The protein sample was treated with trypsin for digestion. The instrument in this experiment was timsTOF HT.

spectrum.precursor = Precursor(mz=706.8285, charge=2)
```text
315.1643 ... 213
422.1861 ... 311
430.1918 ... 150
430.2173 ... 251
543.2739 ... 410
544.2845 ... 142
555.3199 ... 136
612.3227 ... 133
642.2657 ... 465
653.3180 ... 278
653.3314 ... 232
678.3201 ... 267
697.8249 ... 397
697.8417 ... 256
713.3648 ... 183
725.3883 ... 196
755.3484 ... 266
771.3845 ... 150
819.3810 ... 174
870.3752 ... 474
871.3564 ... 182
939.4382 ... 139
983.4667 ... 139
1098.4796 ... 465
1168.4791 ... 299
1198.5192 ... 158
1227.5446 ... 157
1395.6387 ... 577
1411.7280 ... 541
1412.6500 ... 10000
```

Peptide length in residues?
Number of residues: 12.

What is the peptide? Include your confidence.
{"GKEDLS(fo)LGYSC(cam)R": "good, 90%"}

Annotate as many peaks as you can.
m/z 315.1643: b3
m/z 422.1861: y3
m/z 430.1918: b4
m/z 543.2739: b5
m/z 642.2657: y5
m/z 678.3201: y11^2+
m/z 697.8249: p-H2O^2+
m/z 755.3484: y6
m/z 771.3845: b7
m/z 870.3752: y7
m/z 983.4667: y8
m/z 1098.4796: y9
m/z 1227.5446: y10
m/z 1412.6500: p

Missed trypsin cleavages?
Cleavage did not occur after K2; the total is 1.

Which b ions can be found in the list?
b3, b4, b5 and b7.